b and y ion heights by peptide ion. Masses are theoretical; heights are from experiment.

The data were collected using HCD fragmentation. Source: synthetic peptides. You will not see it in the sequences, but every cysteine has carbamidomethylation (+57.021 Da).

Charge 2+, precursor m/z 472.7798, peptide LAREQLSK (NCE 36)
> (147.113, 582) y1
> (185.128, 38) b2
> (234.145, 467) y2
> (299.669, 100) b5^2+
> (341.230, 109) b3
> (347.229, 39) y3
> (470.272, 197) b4
> (598.331, 1000) b5
> (711.415, 270) b6
> (760.431, 33) y6
> (798.447, 202) b7
> (831.468, 113) y7

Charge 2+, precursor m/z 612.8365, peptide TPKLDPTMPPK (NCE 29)
> (147.113, 175) y1
> (199.108, 95) b2
> (244.166, 175) y2
> (327.203, 89) b3
> (341.218, 1000) y3
> (440.287, 48) b4
> (472.259, 38) y4
> (513.786, 317) y9^2+
> (555.314, 194) b5
> (562.313, 246) y10^2+
> (670.359, 433) y6
> (785.386, 212) y7
> (884.455, 371) b8
> (898.470, 234) y8
> (1026.565, 175) y9

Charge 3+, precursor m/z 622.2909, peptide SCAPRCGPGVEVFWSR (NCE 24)
> (175.119, 32) y1
> (248.070, 351) b2
> (262.151, 70) y2
> (298.153, 50) y4^2+
> (319.107, 161) b3
> (347.687, 13) y5^2+
> (395.160, 16) b7^2+
> (412.208, 18) y6^2+
> (443.687, 33) b8^2+
> (448.230, 198) y3
> (461.743, 9) y7^2+
> (472.197, 104) b9^2+
> (521.732, 200) b10^2+
> (538.780, 69) y9^2+
> (567.291, 9) y10^2+
> (572.261, 36) b5
> (586.253, 295) b11^2+
> (595.299, 407) y4
> (635.787, 106) b12^2+
> (694.367, 278) y5
> (709.321, 30) b13^2+
> (725.356, 35) y12^2+
> (732.292, 12) b6
> (773.883, 882) y13^2+
> (789.313, 74) b7
> (809.401, 1000) y14^2+
> (823.410, 312) y6
> (845.877, 9) b15^2+
> (889.417, 21) y15^2+
> (922.478, 33) y7
> (943.387, 74) b9
> (979.500, 56) y8
> (1042.456, 88) b10
> (1171.498, 32) b11
> (1270.567, 14) b12

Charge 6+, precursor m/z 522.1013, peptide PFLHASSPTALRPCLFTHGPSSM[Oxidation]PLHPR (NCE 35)
> (175.119, 410) y1
> (205.119, 154) y3^2+
> (245.128, 344) b2
> (248.139, 763) b4^2+
> (261.661, 20) y4^2+
> (272.172, 990) y2
> (283.658, 243) b5^2+
> (310.187, 251) y5^2+
> (327.174, 315) b6^2+
> (346.511, 72) y9^3+
> (358.213, 151) b3
> (370.690, 120) b7^2+
> (383.705, 34) y6^2+
> (409.231, 1000) y3
> (411.205, 70) y11^3+
> (419.216, 27) b8^2+
> (427.221, 60) y7^2+
> (469.740, 44) b9^2+
> (470.737, 85) y8^2+
> (495.271, 334) b4
> (505.259, 60) b10^2+
> (512.598, 96) b14^3+
> (519.263, 302) y9^2+
> (547.774, 215) y10^2+
> (566.309, 133) b5
> (584.948, 47) y15^3+
> (599.315, 107) b16^3+
> (616.304, 142) y11^2+
> (619.367, 947) y5
> (653.341, 74) b6
> (666.828, 47) y12^2+
> (669.333, 80) y17^3+
> (730.707, 53) y19^3+
> (740.362, 126) y13^2+
> (740.373, 126) b7
> (759.053, 66) b21^3+
> (764.389, 166) y20^3+
> (766.403, 57) y6
> (768.393, 113) b14^2+
> (796.740, 46) y21^3+
> (824.935, 65) b15^2+
> (837.425, 44) b8
> (853.435, 68) y7
> (898.469, 45) b16^2+
> (940.467, 58) y8
> (1037.520, 43) y9
> (1094.541, 56) y10
> (1095.557, 33) y19^2+

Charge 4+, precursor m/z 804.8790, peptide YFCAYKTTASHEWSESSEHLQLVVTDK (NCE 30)
> (147.113, 861) y1
> (262.140, 499) y2
> (311.139, 585) b2
> (363.187, 1000) y3
> (462.256, 709) y4
> (471.170, 343) b3
> (526.809, 242) y9^2+
> (542.207, 149) b4
> (561.324, 298) y5
> (665.798, 152) b11^2+
> (674.408, 296) y6
> (730.319, 373) b12^2+
> (767.988, 240) b19^3+
> (786.399, 644) y14^2+
> (795.384, 256) y21^3+
> (802.467, 384) y7
> (838.082, 137) y22^3+
> (848.369, 452) b21^3+
> (879.439, 538) y15^2+
> (886.064, 274) b22^3+
> (892.436, 183) y23^3+
> (915.551, 368) y8
> (916.115, 192) y24^3+
> (943.960, 272) y16^2+
> (969.459, 424) y25^3+
> (1012.490, 186) y17^2+
> (1018.428, 203) b17^2+
> (1082.949, 248) b18^2+
> (1193.530, 200) b10

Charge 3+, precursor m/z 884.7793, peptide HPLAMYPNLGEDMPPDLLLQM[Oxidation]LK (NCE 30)
> (147.113, 81) y1
> (235.119, 62) b2
> (260.197, 33) y2
> (519.266, 36) b9^2+
> (535.291, 43) y4
> (543.815, 38) y9^2+
> (550.281, 119) b5
> (592.341, 1000) y10^2+
> (648.375, 104) y5
> (713.344, 454) b6
> (761.459, 46) y6
> (874.543, 38) y7
> (924.440, 333) b8
> (989.570, 41) y8
> (1037.524, 130) b9
> (1086.623, 236) y9
> (1094.545, 44) b10
> (1183.676, 401) y10
> (1223.588, 40) b11
> (1338.615, 144) b12
> (1469.655, 135) b13